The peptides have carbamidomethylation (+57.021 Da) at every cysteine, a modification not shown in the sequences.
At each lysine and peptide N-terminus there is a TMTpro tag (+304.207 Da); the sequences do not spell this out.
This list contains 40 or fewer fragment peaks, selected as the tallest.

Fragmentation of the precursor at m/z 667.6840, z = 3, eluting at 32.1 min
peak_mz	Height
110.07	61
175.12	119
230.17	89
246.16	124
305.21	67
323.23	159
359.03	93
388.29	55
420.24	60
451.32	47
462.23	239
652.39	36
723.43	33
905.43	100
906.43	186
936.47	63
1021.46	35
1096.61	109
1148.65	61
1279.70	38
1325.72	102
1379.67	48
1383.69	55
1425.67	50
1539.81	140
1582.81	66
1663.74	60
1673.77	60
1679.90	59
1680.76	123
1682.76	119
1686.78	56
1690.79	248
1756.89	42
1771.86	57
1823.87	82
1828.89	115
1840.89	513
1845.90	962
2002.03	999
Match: DKEDTQVDSEAR
How sure: firm, 99%
Calculated mass: 2000.0308 Da; Backbone bonds with an ion: 6 of 11; Precursor neutral mass: 2000.030 Da; Residues whose order the peaks leave open: K2-D4, T5-Q6, V7-D8, S9-E10
Identified fragments: 175.12 = y1; 246.16 = y2; 305.21 = tag ion; 420.24 = b1; 462.23 = y4; 905.43 = y8; 1096.61 = b4; 1325.72 = b6; 1539.81 = b8

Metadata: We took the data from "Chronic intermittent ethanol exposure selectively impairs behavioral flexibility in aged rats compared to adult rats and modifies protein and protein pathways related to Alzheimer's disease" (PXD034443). The material is from Rattus norvegicus. Conditions of this sample: material: hippocampus; time: young adult (8 weeks old at start); tmt mix: ethanol gavage and water gavage rats; fraction: 12. Proteins were cut into peptides with trypsin. Mass spectrometer: Q Exactive HF.